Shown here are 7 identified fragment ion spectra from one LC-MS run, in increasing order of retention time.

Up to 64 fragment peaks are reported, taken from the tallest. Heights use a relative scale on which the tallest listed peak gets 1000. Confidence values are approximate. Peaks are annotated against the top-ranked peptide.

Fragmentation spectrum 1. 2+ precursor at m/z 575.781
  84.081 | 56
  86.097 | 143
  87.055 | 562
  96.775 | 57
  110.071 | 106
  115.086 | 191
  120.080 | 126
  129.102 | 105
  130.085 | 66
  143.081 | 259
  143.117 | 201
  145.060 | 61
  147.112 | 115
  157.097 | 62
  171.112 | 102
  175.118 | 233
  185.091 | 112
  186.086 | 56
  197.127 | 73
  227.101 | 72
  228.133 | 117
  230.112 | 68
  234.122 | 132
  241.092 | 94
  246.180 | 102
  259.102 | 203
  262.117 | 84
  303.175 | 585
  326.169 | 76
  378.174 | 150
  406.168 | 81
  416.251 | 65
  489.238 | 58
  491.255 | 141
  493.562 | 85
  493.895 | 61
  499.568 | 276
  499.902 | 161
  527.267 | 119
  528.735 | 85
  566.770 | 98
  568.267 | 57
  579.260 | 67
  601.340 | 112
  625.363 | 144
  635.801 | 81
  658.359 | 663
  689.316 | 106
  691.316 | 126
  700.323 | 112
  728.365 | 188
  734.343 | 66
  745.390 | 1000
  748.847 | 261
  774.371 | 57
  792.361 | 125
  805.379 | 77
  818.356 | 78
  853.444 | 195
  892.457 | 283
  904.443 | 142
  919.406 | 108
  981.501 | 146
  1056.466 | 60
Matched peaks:
175.118: y1
303.175: y2
601.340: y5
658.359: y6
745.390: y7
892.457: y8
145.060: b2
259.102: b3
406.168: b4
728.365: y7-NH3
241.092: b3-H2O
378.174: a4
566.770: precursor-H2O++
86.097: immonium L/I
87.055: immonium N
120.080: immonium F
Best match: GSNFSGGQLQR
Probability correct: 99%
Mods: none
Monoisotopic mass: 1149.5527 Da
Matched intensity: 47%

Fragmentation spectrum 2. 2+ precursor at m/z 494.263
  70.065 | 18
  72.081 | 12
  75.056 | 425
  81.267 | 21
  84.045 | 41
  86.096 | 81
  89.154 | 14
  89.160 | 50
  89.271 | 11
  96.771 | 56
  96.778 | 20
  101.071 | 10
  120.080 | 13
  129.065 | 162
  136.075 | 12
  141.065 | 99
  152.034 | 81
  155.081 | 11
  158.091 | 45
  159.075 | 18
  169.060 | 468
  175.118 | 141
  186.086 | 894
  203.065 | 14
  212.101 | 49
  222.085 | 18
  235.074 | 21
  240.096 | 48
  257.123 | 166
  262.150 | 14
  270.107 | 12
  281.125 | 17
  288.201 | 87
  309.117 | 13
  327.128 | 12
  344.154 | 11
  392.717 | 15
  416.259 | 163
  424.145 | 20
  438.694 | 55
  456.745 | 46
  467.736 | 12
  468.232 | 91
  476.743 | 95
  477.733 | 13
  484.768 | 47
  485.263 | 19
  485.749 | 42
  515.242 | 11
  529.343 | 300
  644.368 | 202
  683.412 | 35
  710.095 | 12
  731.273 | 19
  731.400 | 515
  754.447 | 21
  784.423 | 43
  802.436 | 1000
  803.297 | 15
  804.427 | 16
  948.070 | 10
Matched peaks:
175.118: y1
288.201: y2
416.259: y3
529.343: y4
644.368: y5
731.400: y6
802.436: y7
186.086: b2
257.123: b3
344.154: b4
784.423: y7-H2O
392.717: y7-H2O++
456.745: y8-H2O++
169.060: b2-NH3
240.096: b3-NH3
327.128: b4-NH3
158.091: a2
485.749: precursor-NH3++
141.065: internal AS-H2O
159.075: internal AS
203.065: internal SD
84.045: immonium Q-NH3
86.096: immonium L/I
101.071: immonium Q
Best match: GQASDIQIR
Probability correct: 99%
Mods: none
Monoisotopic mass: 986.5145 Da
Matched intensity: 74%

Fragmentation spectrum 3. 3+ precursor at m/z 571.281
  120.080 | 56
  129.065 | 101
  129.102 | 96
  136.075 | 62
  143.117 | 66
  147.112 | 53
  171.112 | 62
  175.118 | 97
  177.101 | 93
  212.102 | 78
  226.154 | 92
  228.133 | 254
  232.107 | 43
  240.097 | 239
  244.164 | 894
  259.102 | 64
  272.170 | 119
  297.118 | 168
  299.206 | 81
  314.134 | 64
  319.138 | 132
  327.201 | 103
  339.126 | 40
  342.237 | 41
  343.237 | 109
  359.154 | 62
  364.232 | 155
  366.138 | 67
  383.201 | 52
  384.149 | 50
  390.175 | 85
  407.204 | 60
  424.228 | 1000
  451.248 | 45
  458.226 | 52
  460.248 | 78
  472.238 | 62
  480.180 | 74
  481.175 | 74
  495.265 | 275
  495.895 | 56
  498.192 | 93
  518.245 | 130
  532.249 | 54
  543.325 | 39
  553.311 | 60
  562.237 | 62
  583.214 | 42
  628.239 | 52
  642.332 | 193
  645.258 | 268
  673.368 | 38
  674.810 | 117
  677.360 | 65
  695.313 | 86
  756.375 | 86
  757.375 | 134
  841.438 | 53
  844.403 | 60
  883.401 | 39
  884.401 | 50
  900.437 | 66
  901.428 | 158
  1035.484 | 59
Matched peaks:
147.112: y1
532.249: y4
695.313: y5
1035.484: y9
518.245: y9++
674.810: y12++
495.895: y13+++
364.232: b3
677.360: b6
129.102: y1-H2O
136.075: immonium Y
Best match: ILHPTDPGSVYHM[Oxidation]TK
Probability correct: 90%
Mods: oxidation on M13
Monoisotopic mass: 1710.8399 Da
Matched intensity: 13%

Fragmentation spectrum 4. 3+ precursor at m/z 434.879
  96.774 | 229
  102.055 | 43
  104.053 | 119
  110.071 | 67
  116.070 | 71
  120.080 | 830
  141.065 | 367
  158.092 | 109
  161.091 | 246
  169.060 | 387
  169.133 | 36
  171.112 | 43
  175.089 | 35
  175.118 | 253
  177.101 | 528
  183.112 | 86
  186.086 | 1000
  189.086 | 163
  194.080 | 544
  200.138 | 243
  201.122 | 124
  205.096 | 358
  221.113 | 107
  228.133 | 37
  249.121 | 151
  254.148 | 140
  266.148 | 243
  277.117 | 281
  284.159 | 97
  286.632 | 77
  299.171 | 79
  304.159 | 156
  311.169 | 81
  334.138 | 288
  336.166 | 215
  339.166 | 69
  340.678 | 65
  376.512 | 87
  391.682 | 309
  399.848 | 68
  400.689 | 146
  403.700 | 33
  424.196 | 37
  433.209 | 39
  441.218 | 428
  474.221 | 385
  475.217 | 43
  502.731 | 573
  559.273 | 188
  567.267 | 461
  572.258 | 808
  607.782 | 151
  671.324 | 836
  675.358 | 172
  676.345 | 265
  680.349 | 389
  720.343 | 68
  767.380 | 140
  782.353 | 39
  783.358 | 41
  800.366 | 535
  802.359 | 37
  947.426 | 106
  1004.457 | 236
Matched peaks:
175.118: y1
304.159: y2
441.218: y3
221.113: y3++
572.258: y4
286.632: y4++
671.324: y5
336.166: y5++
800.366: y6
400.689: y6++
947.426: y7
474.221: y7++
1004.457: y8
502.731: y8++
559.273: y9++
186.086: b2
299.171: b3
424.196: y3-NH3
782.353: y6-H2O
391.682: y6-H2O++
607.782: y10-NH3++
169.060: b2-NH3
339.166: b4-NH3
158.092: a2
171.112: internal LG
177.101: internal GF-CO
200.138: internal NL-CO
205.096: internal GF
228.133: internal NL
249.121: internal FE-CO
277.117: internal FE
334.138: internal GFE
102.055: immonium E
104.053: immonium M
110.071: immonium H
120.080: immonium F
Best match: ANLGFEVMHER
Probability correct: 99%
Mods: none
Monoisotopic mass: 1301.6187 Da
Matched intensity: 70%

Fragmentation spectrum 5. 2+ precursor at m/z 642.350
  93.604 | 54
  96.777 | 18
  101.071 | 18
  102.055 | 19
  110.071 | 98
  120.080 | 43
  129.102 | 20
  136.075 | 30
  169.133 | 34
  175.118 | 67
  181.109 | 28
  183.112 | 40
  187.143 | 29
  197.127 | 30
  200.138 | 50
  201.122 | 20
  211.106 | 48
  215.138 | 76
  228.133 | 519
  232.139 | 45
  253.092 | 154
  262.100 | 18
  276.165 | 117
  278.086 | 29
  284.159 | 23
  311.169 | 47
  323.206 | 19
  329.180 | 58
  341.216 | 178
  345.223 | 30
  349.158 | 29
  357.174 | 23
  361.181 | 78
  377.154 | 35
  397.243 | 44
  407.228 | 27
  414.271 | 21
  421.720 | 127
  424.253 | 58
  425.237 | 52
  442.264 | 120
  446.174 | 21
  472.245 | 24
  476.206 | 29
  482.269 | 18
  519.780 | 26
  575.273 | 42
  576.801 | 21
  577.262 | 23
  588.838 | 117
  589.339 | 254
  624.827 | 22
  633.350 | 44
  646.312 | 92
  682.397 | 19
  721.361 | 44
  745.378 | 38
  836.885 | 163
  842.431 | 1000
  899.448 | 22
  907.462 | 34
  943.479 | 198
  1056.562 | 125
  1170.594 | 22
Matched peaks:
175.118: y1
232.139: y2
361.181: y3
476.206: y4
575.273: y5
646.312: y6
745.378: y7
842.431: y8
421.720: y8++
943.479: y9
472.245: y9++
1056.562: y10
1170.594: y11
228.133: b2
341.216: b3
442.264: b4
519.780: y10-H2O++
576.801: y11-H2O++
211.106: b2-NH3
323.206: b3-H2O
424.253: b4-H2O
425.237: b4-NH3
200.138: a2
414.271: a4
169.133: internal PV-CO
187.143: internal LT-CO
197.127: internal PV
215.138: internal LT
311.169: internal NLT-H2O
329.180: internal NLT
102.055: immonium E
Best match: INLTPVAVDEGR
Probability correct: 99%
Mods: none
Monoisotopic mass: 1282.6881 Da
Matched intensity: 66%

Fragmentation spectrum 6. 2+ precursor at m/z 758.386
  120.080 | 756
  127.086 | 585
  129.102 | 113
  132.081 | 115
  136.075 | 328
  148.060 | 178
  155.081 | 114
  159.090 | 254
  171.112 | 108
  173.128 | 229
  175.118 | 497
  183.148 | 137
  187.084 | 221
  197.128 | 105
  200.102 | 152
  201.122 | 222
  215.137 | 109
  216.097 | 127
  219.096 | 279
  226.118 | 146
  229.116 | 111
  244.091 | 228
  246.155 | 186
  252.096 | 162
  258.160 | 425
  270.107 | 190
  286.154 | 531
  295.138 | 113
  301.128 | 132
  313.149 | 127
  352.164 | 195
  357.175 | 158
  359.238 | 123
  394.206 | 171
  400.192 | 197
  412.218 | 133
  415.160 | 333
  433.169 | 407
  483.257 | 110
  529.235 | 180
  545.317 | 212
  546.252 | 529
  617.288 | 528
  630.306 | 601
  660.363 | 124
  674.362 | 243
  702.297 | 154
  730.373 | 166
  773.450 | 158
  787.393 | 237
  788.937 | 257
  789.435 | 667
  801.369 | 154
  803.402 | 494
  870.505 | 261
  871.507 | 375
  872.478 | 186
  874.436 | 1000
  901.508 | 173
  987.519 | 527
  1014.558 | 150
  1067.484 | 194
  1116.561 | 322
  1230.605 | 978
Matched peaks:
175.118: y1
246.155: y2
359.238: y3
545.317: y4
674.362: y5
803.402: y6
874.436: y7
987.519: y8
1116.561: y9
1230.605: y10
286.154: b2
400.192: b3
529.235: b4
258.160: a2
357.175: internal NEL
159.090: immonium W
Best match: VWNELAEEWLAR
Probability correct: 90%
Mods: none
Monoisotopic mass: 1514.7518 Da
Matched intensity: 36%

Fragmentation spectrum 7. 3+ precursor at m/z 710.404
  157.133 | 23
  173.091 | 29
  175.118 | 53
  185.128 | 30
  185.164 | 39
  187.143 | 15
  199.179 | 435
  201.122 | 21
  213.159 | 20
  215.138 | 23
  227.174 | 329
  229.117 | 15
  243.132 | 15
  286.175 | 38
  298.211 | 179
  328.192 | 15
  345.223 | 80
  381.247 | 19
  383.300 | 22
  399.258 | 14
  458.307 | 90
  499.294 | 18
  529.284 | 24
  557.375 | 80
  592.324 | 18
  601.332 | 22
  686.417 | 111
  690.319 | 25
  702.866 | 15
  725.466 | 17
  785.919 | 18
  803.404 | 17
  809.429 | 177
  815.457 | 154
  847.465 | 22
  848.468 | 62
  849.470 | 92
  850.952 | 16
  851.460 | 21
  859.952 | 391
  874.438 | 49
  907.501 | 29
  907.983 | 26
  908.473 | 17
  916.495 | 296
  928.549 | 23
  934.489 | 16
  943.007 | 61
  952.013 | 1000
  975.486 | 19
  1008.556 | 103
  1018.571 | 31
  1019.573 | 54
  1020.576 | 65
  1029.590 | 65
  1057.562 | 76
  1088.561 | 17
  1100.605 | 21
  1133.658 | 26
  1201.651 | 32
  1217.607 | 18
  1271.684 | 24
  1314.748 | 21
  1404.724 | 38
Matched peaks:
175.118: y1
345.223: y3
458.307: y4
557.375: y5
686.417: y6
815.457: y7
928.549: y8
1029.590: y9
1404.724: y12
702.866: y12++
809.429: y14++
859.952: y15++
916.495: y16++
952.013: y17++
1008.556: y18++
227.174: b2
298.211: b3
725.466: b7
1100.605: b10
1201.651: b11
601.332: b11++
850.952: y15-H2O++
907.983: y16-NH3++
943.007: y17-H2O++
592.324: b11-H2O++
199.179: a2
157.133: internal LA-CO
185.128: internal LA
185.164: internal VI-CO
187.143: internal LT-CO
201.122: internal EV-CO
213.159: internal VI
215.138: internal LT
229.117: internal EV
243.132: internal LE
286.175: internal ALT
399.258: internal LALT
851.460: y15-H2O++ M+1
Best match: LLALTGRPYDTLEEVIGLR
Probability correct: 99%
Mods: none
Monoisotopic mass: 2128.1892 Da
Matched intensity: 83%

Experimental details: Protease for the digest: trypsin. Instrument = Q Exactive; fragmentation = HCD.